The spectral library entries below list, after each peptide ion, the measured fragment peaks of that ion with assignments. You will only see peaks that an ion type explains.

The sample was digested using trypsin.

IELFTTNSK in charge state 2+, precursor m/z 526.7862
102.056 (267) imm E
120.081 (915) imm F
215.139 (999) a2+
243.136 (946) b2+
348.188 (212) y3+
356.218 (82) b3+
449.238 (292) y4+
532.268 (108) y5-H2O+
550.284 (534) y5+
679.341 (105) y6-H2O+
697.352 (709) y6+
792.419 (151) y7-H2O+
810.434 (839) y7+
921.470 (128) y8-H2O+
939.479 (383) y8+
Probability correct: 85%
Also possible: LELFTTNSK 15%

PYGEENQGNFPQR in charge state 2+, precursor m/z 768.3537
102.054 (125) imm E
120.081 (116) imm F
175.119 (367) y1+
233.129 (526) a2+
261.124 (185) b2+
318.143 (131) b3+
400.233 (375) y3+
447.187 (134) b4+
547.292 (137) y4+
690.285 (359) b6+
718.360 (489) y6+
960.470 (419) y8+
1089.506 (409) y9+
1275.570 (999) y11+
1438.647 (288) y12+
Probability correct: 90%

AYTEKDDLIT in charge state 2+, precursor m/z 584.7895
102.056 (307) y1-H2O+
120.068 (797) y1+
136.075 (999) imm Y
207.113 (551) a2+
215.139 (434) y2-H2O+
235.107 (160) b2+
318.147 (53) b3-H2O+
336.154 (69) b3+
344.146 (77) internal DDL
447.186 (61) b4-H2O+
472.239 (211) internal KDDL
708.320 (115) b6+
805.336 (128) b7-H2O+
815.420 (155) y7-H2O+
823.347 (639) b7+
908.437 (285) a8+
918.421 (303) b8-H2O+
936.431 (892) b8+
Probability correct: 99%

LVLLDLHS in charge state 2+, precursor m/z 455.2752
110.071 (256) imm H
185.165 (999) a2+
213.159 (363) b2+
225.099 (96) y2-H2O+
243.110 (388) y2+
338.184 (52) y3-H2O+
342.203 (153) internal LLD
356.193 (215) y3+
471.220 (134) y4+
479.263 (64) internal LDLH
584.302 (208) y5+
697.387 (428) y6+
Probability correct: 99%

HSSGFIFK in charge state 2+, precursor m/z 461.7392
110.071 (999) imm H
120.081 (868) imm F
129.100 (739) y1-H2O+
147.112 (460) y1+
225.099 (155) b2+
276.170 (45) y2-H2O+
292.129 (39) internal SGF
294.178 (265) y2+
369.151 (47) b4+
379.163 (77) internal SSGF
407.264 (40) y3+
498.209 (87) b5-H2O+
516.217 (358) b5+
601.311 (174) a6+
611.290 (89) b6-H2O+
629.303 (240) b6+
698.388 (70) y6+
758.370 (32) b7-H2O+
776.371 (41) b7+
785.420 (183) y7+
Probability correct: 90%

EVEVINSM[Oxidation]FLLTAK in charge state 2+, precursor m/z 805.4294
102.055 (352) a1+
120.081 (258) imm F
129.101 (665) y1-H2O+
147.111 (242) y1+
201.123 (999) a2+
211.108 (441) b2-H2O+
218.151 (171) y2+
229.120 (832) b2+
319.195 (315) y3+
340.155 (560) b3-H2O+
358.161 (869) b3+
432.285 (233) y4+
439.219 (211) b4-H2O+
457.228 (273) b4+
976.543 (514) y9-CH4SO+
1023.527 (227) y9-NH3+
1040.544 (877) y9+
1089.623 (565) y10-CH4SO+
1153.625 (717) y10+
1188.704 (172) y11-CH4SO+
Probability correct: 99%